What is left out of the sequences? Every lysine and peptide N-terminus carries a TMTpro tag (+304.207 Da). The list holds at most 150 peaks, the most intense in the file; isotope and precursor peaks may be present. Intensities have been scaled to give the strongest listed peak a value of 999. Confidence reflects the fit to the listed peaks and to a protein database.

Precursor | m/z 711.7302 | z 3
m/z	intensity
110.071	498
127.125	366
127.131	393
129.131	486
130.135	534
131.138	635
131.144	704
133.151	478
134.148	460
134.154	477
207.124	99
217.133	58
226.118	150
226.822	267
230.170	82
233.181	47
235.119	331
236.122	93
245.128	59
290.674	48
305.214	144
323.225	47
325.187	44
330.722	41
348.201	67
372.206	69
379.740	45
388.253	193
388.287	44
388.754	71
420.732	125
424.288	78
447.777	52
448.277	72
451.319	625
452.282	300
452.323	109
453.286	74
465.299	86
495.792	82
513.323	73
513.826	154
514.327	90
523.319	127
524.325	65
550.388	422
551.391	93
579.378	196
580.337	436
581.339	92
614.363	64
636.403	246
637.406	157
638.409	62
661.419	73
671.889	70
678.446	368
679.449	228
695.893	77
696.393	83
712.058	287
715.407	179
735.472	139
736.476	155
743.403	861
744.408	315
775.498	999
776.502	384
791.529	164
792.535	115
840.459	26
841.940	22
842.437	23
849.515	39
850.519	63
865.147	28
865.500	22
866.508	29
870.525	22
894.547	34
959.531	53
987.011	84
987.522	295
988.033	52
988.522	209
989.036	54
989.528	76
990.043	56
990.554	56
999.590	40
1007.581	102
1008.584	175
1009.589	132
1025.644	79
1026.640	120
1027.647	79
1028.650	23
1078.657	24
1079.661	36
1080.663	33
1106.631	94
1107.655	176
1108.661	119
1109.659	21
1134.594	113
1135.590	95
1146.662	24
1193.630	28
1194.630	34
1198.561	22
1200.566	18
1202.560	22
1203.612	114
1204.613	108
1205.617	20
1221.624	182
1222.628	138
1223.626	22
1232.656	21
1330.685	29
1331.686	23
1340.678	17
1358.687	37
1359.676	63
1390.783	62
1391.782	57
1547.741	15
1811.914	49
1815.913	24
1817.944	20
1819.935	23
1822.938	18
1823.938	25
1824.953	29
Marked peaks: y1 = 451.319; y2 = 550.388; y3 = 678.446; y4 = 775.498; y4(2+) = 388.253; y6 = 999.590; y7 = 1146.662; y9 = 1390.783; y9(2+) = 695.893; b1 = 452.282; b2 = 580.337; b3 = 743.403; b4 = 840.459; b5 = 987.522; b6 = 1134.594; b7 = 1221.624; b8 = 1358.687; b11(2+) = 841.940; y3-NH3 = 661.419; y4-NH3(2+) = 379.740; b7-H2O = 1203.612; b8-H2O = 1340.678; a1 = 424.288; a3 = 715.407; a5 = 959.531; a7 = 1193.630; a8 = 1330.685; HP-CO internal = 207.124; PF-CO internal = 217.133; PQ internal = 226.118; HP internal = 235.119; PF internal = 245.128; PQV internal = 325.187; immonium H = 110.071; intact tag = 305.214; reporter = 127.125; reporter = 127.131; reporter = 129.131; reporter = 130.135; reporter = 131.138; reporter = 131.144; reporter = 133.151; reporter = 134.148; reporter = 134.154; HP internal iso1 = 236.122; y4(2+) iso1 = 388.754; y1 iso1 = 452.323; b1 iso1 = 453.286; y2 iso1 = 551.391; b2 iso1 = 581.339; y3 iso1 = 679.449; y9(2+) iso1 = 696.393; b3 iso1 = 744.408; y4 iso1 = 776.502; b11(2+) iso1 = 842.437; b5 iso1 = 988.522; b5 iso2 = 989.528; b6 iso1 = 1135.590; a7 iso1 = 1194.630; b7-H2O iso1 = 1204.613; b7-H2O iso2 = 1205.617; b7 iso1 = 1222.628; b7 iso2 = 1223.626; a8 iso1 = 1331.686; y9 iso1 = 1391.782
Interpretation: FQYPFFSHPQVK, 0.99
Modified residues: only the fixed ones
Mass error: -0.8 ppm
Share of listed intensity explained: 72%
From protein: Serine aminopeptidase S33 domain-containing protein (Bd0878, Q6MPH6)
Residues: 125-136
Organism: Bdellovibrio bacteriovorus
Stretches of unproven order: none
Another precursor seems to contribute: FALVNTGVPHLVQK [z=3] - b2 = 523.319; y2 = 579.378; b3 = 636.403; b4 = 735.472; y4 = 791.529; b5 = 849.515; b7 = 1007.581; y6 = 1025.644

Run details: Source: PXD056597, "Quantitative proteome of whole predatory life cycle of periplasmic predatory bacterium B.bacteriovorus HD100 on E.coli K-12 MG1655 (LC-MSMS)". The sample derives from Bdellovibrio bacteriovorus HD100. Recorded for this sample: strain: HD100 and K-12 MG1655; material: cell pellet; genotype: wild type; medium: Ca/HEPES buffer. Digestion protease: trypsin. Measurements were performed with Orbitrap Fusion Lumos as the instrument.